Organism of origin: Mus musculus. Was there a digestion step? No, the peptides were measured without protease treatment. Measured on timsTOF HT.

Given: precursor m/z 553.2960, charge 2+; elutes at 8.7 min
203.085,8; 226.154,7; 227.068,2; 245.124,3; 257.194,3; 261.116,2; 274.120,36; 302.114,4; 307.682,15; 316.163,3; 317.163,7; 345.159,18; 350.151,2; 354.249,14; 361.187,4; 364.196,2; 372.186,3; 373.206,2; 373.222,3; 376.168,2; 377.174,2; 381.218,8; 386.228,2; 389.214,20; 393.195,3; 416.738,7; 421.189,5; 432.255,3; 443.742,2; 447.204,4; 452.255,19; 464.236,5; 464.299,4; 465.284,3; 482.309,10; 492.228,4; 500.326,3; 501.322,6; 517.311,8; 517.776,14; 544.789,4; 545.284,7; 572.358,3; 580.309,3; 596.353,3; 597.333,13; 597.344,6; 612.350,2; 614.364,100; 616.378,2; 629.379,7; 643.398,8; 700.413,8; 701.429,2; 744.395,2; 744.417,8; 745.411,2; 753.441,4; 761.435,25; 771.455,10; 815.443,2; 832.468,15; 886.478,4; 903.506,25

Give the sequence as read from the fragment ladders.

For precursor m/z 553.2960 and charge 2+: neutral mass 1104.577 Da.

Stepping through the y ions from the C-terminus, beginning from water plus a proton (19.018):
y2 261.116: +242.098 = tentatively N + Q, order unknown
y3 389.214: +128.098 = K
y4 517.311: +128.097 = K
y5 614.364: +97.053 = P
y6 761.435: +147.071 = F
y7 832.468: +71.033 = A
y8 903.506: +71.038 = A
Taking the last y ion from MH+ leaves 202.08 = tentatively A + M, or C + V, or D + S, or T + T, order unknown

b series, read from the N-terminus, starting from a proton (1.007):
b2 203.085: +202.078 = tentatively A + M, or C + V, or D + S, or T + T, order unknown
b3 274.120: +71.035 = A
b4 345.159: +71.039 = A
b5 492.228: +147.069 = F

Sequence with mass gaps: <gap 202.078>AAFPKK<gap 242.098>.

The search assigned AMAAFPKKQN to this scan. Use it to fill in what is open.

202.078 Da is AM, whose residues add up to 202.078.
242.098 Da is QN, whose residues add up to 242.102.
Whole peptide: calculated 1104.575 Da, measured 1104.577.

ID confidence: confident
Explained peaks: 614.364 -> y5; 274.120 -> b3; 761.435 -> y6; 903.506 -> y8; 389.214 -> y3; 452.255 -> y8^2; 345.159 -> b4; 832.468 -> y7; 307.682 -> y5^2; 354.249 -> int. PKK; 517.776 -> y9^2; 597.333 -> y5-NH3; 482.309 -> int. PKKQ; 517.311 -> y4; 203.085 -> b2; 381.218 -> y6^2; 226.154 -> int. PK; 416.738 -> y7^2; 317.163 -> a4; 501.322 -> int. FPKK; 464.236 -> a5; 421.189 -> int. MAAF; 886.478 -> y8-NH3; 492.228 -> b5; 373.222 -> int. FPK; 372.186 -> y3-NH3; 443.742 -> y8-NH3^2; 815.443 -> y7-NH3; 261.116 -> y2